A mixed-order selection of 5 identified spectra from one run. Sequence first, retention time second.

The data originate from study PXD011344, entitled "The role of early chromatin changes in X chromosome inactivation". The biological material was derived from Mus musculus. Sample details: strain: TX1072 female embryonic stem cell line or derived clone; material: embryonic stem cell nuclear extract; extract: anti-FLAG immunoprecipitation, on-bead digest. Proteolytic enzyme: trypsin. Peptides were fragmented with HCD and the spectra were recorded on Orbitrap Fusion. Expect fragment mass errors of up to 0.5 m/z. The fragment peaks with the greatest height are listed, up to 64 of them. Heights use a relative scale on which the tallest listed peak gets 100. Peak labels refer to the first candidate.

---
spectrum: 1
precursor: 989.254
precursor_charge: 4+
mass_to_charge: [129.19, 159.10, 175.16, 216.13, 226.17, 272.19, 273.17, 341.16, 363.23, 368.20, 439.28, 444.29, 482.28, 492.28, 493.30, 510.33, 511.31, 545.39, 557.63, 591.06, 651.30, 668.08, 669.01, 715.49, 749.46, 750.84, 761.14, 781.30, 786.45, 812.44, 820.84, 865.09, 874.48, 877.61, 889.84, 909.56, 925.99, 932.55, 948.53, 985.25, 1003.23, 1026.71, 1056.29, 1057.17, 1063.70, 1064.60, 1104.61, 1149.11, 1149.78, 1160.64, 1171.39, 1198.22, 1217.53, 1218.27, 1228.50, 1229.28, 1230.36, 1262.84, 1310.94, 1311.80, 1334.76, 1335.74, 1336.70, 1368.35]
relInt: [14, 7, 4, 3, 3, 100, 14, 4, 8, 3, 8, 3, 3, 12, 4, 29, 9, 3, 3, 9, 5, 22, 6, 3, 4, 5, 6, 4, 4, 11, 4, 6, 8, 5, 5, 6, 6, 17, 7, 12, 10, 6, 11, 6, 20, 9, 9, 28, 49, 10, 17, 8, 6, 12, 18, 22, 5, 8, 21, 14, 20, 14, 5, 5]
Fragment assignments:
* 159.10 = W immonium
* 175.16 = y1
* 272.19 = y2
* 363.23 = b3
* 439.28 = b8^2
* 482.28 = a4
* 492.28 = b4-H2O
* 510.33 = b4
* 511.31 = b4 M+1
* 545.39 = y5
* 591.06 = y12^2
* 668.08 = y14^2
* 715.49 = y7
* 749.46 = b7
* 750.84 = b14^2
* 781.30 = y22^3
* 786.45 = y8
* 812.44 = b22^3
* 877.61 = b8
* 932.55 = y26^3
* 948.53 = b9
* 1003.23 = y28^3
* 1026.71 = y29^3
* 1104.61 = b31^3
* 1149.11 = b21^2 or y33^3
* 1160.64 = b11
* 1171.39 = y22^2
* 1198.22 = y34^3
* 1217.53 = b22^2
* 1228.50 = b35^3
* 1310.94 = b23^2
* 1334.76 = y14
* 1335.74 = y14 M+1
Candidates, best first:
* FSKFPAAQAPDPNEIPKIETDHWPGPPSLAAVGTDPR [0.98]
Eluted at 74.5 min

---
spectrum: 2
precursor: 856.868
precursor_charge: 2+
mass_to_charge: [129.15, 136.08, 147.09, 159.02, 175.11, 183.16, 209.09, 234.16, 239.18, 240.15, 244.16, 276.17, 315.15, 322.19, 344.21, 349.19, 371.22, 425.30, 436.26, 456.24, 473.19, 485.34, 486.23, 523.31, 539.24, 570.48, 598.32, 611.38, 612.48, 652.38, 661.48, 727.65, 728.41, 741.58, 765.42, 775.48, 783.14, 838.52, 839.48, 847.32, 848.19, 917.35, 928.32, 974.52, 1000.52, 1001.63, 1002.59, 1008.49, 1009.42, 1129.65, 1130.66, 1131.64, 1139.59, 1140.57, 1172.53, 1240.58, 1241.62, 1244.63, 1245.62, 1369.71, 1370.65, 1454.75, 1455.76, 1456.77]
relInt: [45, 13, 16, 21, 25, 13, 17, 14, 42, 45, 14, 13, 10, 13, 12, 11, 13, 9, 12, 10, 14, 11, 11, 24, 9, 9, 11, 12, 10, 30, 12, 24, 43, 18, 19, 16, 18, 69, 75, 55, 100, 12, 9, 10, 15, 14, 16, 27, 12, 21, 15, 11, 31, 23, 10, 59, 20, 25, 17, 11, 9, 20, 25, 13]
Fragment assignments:
* 129.15 = y1-H2O
* 147.09 = y1
* 159.02 = b2
* 234.16 = y2
* 344.21 = b4
* 349.19 = y3
* 436.26 = y4
* 456.24 = b5-NH3
* 473.19 = b5
* 523.31 = y5
* 570.48 = y10^2
* 652.38 = y6
* 765.42 = y7
* 848.19 = parent-H2O^2
* 1008.49 = y9
* 1009.42 = y9 M+1
* 1139.59 = y10
* 1140.57 = y10 M+1
* 1172.53 = b11-H2O
* 1240.58 = y11
* 1241.62 = y11 M+1
* 1369.71 = y12
* 1370.65 = y12 M+1
Candidates, best first:
* SAANETMQDIESSDSK [0.99]
Eluted at 24.5 min

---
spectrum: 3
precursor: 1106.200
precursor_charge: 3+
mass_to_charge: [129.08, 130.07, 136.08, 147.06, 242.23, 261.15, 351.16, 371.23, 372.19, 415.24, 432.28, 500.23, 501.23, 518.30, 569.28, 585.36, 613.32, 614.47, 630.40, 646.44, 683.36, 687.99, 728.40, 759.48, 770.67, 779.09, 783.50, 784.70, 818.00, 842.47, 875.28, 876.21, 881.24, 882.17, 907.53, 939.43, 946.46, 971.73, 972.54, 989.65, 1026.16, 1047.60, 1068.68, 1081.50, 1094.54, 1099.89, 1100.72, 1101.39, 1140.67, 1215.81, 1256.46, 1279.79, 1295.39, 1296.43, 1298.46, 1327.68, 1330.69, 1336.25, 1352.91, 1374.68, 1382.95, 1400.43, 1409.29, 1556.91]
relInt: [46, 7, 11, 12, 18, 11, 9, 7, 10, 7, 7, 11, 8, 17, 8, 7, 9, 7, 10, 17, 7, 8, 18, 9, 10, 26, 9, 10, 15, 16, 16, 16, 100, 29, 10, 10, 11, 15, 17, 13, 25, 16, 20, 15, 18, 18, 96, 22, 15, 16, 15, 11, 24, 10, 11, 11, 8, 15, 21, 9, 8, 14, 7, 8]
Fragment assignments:
* 129.08 = y1-H2O
* 147.06 = y1
* 242.23 = b2
* 261.15 = y2
* 371.23 = b3
* 372.19 = y3-H2O
* 500.23 = b4 or y4-H2O
* 518.30 = y4
* 585.36 = a5
* 613.32 = b5
* 630.40 = y10^2
* 646.44 = y5
* 687.99 = y11^2
* 728.40 = b6
* 759.48 = y6
* 784.70 = b13^2
* 818.00 = y13^2
* 875.28 = y14^2
* 907.53 = b15^2
* 989.65 = y16^2
* 1026.16 = y25^3
* 1068.68 = b9
* 1215.81 = b20^2
* 1279.79 = b21^2
* 1295.39 = y21^2
* 1336.25 = b22^2
* 1352.91 = y22^2
* 1374.68 = y11
* 1400.43 = b23^2 or y23-H2O^2
* 1409.29 = y23^2
Candidates, best first:
* LKEEIDLLNRDLDDMEDENEQLKQENK [0.99]
Eluted at 57.9 min

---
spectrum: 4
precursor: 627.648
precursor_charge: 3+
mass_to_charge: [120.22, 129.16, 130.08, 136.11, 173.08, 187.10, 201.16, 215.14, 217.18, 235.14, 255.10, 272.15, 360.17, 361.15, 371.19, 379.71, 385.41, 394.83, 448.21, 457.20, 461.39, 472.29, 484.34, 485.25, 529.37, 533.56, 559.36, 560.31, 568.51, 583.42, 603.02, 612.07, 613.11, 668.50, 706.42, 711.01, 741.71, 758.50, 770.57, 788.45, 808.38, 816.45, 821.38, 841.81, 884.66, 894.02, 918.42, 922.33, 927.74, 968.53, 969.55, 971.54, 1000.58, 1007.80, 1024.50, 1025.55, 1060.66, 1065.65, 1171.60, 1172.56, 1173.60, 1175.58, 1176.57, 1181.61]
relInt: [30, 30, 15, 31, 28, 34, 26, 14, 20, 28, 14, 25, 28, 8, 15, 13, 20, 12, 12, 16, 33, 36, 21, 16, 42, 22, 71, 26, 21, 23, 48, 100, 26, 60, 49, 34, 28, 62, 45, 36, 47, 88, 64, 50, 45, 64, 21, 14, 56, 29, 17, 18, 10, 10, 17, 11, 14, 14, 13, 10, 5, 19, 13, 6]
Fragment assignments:
* 120.22 = F immonium
* 129.16 = b2
* 272.15 = y2
* 385.41 = y3
* 457.20 = b9^2 or a5
* 472.29 = y4
* 533.56 = y9^2
* 559.36 = y5
* 560.31 = y5 M+1
* 706.42 = y6
* 816.45 = b8
* 821.38 = y7
* 968.53 = y8
* 969.55 = y8 M+1
* 1060.66 = b10
* 1065.65 = y9
* 1175.58 = b11
* 1176.57 = b11 M+1
Candidates, best first:
* AGEARPSFPFDFSSLPR [0.99]
Eluted at 73.5 min

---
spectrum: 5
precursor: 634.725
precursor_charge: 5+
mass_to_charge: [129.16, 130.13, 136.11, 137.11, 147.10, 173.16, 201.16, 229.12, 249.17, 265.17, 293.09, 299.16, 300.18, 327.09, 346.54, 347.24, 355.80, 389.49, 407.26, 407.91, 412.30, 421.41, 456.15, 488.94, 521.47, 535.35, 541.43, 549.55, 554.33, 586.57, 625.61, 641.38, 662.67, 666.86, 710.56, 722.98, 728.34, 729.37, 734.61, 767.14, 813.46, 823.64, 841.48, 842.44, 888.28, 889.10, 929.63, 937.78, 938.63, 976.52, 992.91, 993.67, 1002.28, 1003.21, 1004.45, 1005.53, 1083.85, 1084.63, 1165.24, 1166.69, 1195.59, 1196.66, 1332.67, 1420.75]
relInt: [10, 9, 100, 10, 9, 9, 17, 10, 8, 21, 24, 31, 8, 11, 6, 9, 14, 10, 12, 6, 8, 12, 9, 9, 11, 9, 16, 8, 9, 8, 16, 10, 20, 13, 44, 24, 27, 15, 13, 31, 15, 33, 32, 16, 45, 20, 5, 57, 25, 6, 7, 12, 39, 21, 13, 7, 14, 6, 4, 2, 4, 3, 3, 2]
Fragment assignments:
* 129.16 = y1-H2O
* 136.11 = Y immonium
* 147.10 = y1
* 229.12 = y2-NH3
* 249.17 = b4^2
* 347.24 = y3
* 421.41 = b8^2
* 549.55 = y14^3
* 554.33 = b5
* 625.61 = y16^3
* 641.38 = b6
* 666.86 = y11^2
* 710.56 = y12^2
* 722.98 = y18^3
* 728.34 = b7
* 729.37 = b7 M+1
* 767.14 = y13^2
* 813.46 = a8
* 823.64 = y14^2
* 841.48 = b8
* 842.44 = b8 M+1
* 888.28 = y15^2
* 937.78 = y16^2
* 976.52 = a9
* 992.91 = y17-H2O^2
* 1002.28 = y17^2
* 1083.85 = y18^2
* 1165.24 = y19^2
* 1195.59 = y10
* 1196.66 = y10 M+1
* 1332.67 = y11
Candidates, best first:
* GRWPGSSLYYEVEILSHDNKSQLYTVK [0.99]
Eluted at 67.8 min